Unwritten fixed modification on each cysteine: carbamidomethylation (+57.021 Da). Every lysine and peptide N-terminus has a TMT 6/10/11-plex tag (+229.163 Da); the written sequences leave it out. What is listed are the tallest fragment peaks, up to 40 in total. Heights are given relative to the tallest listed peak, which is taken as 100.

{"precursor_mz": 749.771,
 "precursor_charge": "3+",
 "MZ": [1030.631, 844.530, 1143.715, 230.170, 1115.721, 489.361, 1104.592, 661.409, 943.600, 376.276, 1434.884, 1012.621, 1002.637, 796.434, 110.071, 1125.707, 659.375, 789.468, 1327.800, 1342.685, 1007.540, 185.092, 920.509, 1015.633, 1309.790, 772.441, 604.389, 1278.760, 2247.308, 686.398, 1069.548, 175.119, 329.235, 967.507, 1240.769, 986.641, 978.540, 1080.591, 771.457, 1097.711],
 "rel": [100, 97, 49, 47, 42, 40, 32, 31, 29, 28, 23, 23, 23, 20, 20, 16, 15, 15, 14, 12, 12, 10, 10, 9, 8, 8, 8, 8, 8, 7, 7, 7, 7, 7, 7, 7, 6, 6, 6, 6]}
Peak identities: internal-PS = 185.092, intact tag = 230.170, y1 = 376.276, y2 = 489.361, y3 = 604.389, y4 = 661.409, y5-H2O = 771.457, y5-NH3 = 772.441, y5 = 789.468, b4 = 844.530, y6 = 920.509, b5 = 943.600, a6 = 1002.637, y7 = 1007.540, b6-H2O = 1012.621, b6 = 1030.631, y8 = 1104.592, a7 = 1115.721, b7-H2O = 1125.707, b7 = 1143.715, b8 = 1240.769, b9-H2O = 1309.790, b9 = 1327.800, precursor = 2247.308
Suggested sequence: AKADVSLPSMQGDLK
Match confidence: 0.99
Formula: C90[13C]12H174N21[15N]3O29S
Theoretical neutral mass: 2246.2913 Da
Explained intensity: 80%
Bonds covered: 11 of 14
Protein match: Protein AHNAK2 (AHNAK2, Q8IVF2)
Organism: Homo sapiens
Residues whose order the peaks leave open: A1-D4

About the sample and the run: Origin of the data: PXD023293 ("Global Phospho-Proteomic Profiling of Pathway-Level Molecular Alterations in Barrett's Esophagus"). The sample comes from Homo sapiens. Sample details: material: esophageal biopsy; multiplexed: Barrett's esophagus, paired adjacent normal and non-Barrett's control biopsies. Protein digestion was performed with trypsin. These spectra were measured on Q Exactive HF-X. Fragments with a clear isotope pattern were recalculated as singly charged ions.